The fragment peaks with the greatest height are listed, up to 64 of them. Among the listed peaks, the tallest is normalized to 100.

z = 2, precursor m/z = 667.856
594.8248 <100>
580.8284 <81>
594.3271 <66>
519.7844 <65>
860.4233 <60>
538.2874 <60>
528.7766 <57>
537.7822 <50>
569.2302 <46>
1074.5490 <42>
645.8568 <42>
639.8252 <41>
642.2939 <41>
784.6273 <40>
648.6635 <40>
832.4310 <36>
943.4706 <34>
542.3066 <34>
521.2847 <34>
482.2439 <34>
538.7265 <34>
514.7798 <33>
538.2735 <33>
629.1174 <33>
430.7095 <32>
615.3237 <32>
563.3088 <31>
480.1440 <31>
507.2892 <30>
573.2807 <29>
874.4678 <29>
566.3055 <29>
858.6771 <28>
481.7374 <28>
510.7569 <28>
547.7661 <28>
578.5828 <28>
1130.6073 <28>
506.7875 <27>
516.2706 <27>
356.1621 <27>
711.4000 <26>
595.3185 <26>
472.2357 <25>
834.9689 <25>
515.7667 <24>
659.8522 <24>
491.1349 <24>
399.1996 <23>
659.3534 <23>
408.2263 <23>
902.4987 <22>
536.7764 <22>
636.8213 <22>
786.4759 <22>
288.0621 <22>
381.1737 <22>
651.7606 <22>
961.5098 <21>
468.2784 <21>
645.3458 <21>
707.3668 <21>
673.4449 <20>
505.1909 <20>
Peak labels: 430.7095 b9^2+ | 472.2357 b10-H2O^2+ | 528.7766 b11-H2O^2+ | 537.7822 b11^2+ | 538.2874 b11^2+ M+1 | 594.3271 b12^2+ | 615.3237 b6 | 832.4310 a9 | 860.4233 b9 | 943.4706 b10-H2O | 1074.5490 b11
Top candidate: RKDGSASGTTLLE (0.90)
Chemical formula: C54H95N17O22
Calculated monoisotopic mass: 1333.6838 Da
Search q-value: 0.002
Protein match: Elongation factor 1-alpha 1 (Eef1a1, P10126)
Taxon: Mus musculus
Order not fixed by the main ion series: R1-A6, S7-T9, T10-L11

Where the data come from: The biological material was derived from Mus musculus. Recorded for this sample: material: liver; extract: endogenous peptide extract. Sample preparation did not include digestion with a protease. Measurements were performed with timsTOF HT as the instrument.